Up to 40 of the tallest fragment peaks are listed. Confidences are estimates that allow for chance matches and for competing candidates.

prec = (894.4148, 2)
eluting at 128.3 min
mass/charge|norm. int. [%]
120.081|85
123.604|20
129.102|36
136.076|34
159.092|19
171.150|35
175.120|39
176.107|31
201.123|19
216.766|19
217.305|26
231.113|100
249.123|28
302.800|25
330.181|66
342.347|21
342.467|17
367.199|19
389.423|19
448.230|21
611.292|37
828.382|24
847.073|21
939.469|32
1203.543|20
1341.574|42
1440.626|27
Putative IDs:
#1 FTVVGDDDQSIYSWR | very high, 99%
Chemical formula: C80H114N20O27
Precursor mass error: -0.7 ppm
Share of listed intensity explained: 62%
Cleavages seen: 7 of 14
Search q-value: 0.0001
Neutral mass: 1786.815 Da
Stretches of unproven order: F1-T2, G5-D8, Q9-I11, S13-W14
Fragment assignments:
* 231.11 = b2-H2O
* 120.08 = imm(F)
* 330.18 = b3-H2O
* 1341.57 = y11
* 175.12 = y1
* 611.29 = y4
* 136.08 = imm(Y)
* 939.47 = y7
* 249.12 = b2
* 1440.63 = y12
* 448.23 = y3
* 159.09 = imm(W)
* 201.12 = int. TV

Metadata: Species listed for the study: Candida albicans and Proteus mirabilis HI4320. Sample conditions: strain: HI4320; medium: KBM cell culture medium; treatment: none (unconditioned medium); time: 5 h. Protease: trypsin. The instrument in this experiment was Q Exactive HF.